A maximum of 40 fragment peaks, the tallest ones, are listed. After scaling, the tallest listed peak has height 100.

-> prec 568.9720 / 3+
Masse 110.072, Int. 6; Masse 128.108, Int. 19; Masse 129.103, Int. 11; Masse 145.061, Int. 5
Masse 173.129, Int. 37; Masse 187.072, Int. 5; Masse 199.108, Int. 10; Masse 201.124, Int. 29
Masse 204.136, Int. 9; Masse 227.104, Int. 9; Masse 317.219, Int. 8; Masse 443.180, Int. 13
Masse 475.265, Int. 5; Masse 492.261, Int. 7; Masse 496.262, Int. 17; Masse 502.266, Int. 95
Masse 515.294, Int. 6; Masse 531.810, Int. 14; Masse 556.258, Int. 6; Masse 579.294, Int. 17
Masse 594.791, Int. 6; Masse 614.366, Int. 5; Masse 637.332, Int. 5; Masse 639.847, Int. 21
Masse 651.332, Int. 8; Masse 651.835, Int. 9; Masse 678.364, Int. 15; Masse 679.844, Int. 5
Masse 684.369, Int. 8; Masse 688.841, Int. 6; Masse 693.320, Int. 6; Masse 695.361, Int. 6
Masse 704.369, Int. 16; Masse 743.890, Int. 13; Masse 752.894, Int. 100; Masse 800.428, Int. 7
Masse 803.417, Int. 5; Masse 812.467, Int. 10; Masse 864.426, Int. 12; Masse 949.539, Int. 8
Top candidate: VTPETDLHKETHLGK
Estimated probability: 0.99
From protein: Zinc finger protein 550 (ZNF550, Q7Z398) | Protein positions: 140-154 | Taxon: Homo sapiens
Peaks accounted for:
110.07,imm(H)
129.10,y1-H2O
173.13,a2
199.11,TP internal
201.12,b2
204.14,y2
227.10,PE internal
317.22,y3
443.18,PETD internal
475.27,y8^2+
502.27,b9-H2O^2+
531.81,y9^2+
639.85,y11^2+
684.37,y6
693.32,PETDLH internal
695.36,y12-H2O^2+
704.37,y12^2+
743.89,y13-H2O^2+
752.89,y13^2+
803.42,y14^2+
812.47,y7

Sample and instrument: Sample origin: Homo sapiens. The sample was digested using trypsin. Precursors were fragmented using HCD.